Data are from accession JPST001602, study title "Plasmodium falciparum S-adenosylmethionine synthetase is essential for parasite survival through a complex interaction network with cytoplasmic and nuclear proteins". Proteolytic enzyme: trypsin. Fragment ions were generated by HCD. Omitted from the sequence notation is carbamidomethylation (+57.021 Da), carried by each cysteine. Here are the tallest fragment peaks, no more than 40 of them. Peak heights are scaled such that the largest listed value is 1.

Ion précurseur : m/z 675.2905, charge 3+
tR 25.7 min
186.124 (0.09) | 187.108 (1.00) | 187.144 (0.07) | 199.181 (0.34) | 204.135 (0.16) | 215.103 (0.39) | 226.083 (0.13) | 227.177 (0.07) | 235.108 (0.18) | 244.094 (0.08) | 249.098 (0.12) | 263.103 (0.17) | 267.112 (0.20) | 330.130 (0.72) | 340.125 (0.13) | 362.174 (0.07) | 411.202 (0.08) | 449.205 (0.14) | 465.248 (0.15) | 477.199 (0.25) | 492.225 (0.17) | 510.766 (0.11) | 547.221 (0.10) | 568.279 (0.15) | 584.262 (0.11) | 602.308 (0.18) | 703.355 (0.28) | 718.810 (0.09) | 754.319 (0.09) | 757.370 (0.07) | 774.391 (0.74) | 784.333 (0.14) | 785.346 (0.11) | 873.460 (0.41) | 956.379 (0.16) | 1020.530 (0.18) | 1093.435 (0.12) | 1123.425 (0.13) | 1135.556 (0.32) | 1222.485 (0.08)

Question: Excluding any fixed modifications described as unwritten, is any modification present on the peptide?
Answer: The answer is no.

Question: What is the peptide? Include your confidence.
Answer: ENNVMTIEHSDFDGMER
Certainty: 99%

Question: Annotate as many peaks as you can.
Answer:
b2-H2O	226.083
b2	244.094
b3-H2O	340.125
y4	492.225
y9++	547.221
y12++	718.810
y6	754.319
y13++	784.333
b7-NH3	785.346
y8	956.379
y9	1093.435
y10	1222.485

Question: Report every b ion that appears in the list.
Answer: b2.